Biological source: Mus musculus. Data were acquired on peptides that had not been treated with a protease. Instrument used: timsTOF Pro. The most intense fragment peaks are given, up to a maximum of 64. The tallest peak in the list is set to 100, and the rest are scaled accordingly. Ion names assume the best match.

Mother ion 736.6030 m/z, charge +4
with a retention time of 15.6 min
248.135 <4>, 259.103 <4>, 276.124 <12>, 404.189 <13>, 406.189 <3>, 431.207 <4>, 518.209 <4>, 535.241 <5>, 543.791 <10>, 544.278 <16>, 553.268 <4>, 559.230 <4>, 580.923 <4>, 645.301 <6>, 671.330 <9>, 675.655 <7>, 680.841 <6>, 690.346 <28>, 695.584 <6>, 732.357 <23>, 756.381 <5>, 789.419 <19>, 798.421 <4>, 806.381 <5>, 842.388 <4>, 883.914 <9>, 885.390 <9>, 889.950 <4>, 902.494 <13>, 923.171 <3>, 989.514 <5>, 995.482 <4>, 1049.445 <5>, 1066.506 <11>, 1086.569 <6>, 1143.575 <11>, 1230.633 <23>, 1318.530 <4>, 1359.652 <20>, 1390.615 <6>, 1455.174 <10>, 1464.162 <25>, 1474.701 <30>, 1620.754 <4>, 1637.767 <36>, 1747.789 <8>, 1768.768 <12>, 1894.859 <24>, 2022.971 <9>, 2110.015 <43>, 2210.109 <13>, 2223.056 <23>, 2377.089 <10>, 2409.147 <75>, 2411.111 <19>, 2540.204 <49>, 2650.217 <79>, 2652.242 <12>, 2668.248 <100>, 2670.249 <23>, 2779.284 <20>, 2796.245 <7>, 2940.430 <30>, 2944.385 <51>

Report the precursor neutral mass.
2942.383 Da, calculated as (m/z − 1.00728) × 4.

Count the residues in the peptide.
The peptide has 24 residues.

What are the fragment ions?
a2 248.14; b2-NH3 259.10; b3 404.19; internal MWI 431.21; b4-NH3 518.21; b4 535.24; y9^2 543.79; b10-NH3^2 645.30; y12-H2O^2 671.33; y5 690.35; parent-NH3^4 732.36; y6 789.42; y15^2 883.91; y7 902.49; y8 989.51; y9 1086.57; y11 1230.63; y12 1359.65; y13 1474.70; y14-NH3 1620.75; y14 1637.77; y16 1894.86; y17 2022.97; y18 2110.02; y19 2223.06; y20 2409.15; y21 2540.20; y22-H2O 2650.22; y22 2668.25; y23-NH3 2779.28

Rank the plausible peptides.
FQQMWISKQEYDESGPSIVHRKCF, probability 99%

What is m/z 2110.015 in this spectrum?
m/z 2110.015 is y18: the last 18 residues (SKQEYDESGPSIVHRKCF), charge 1+.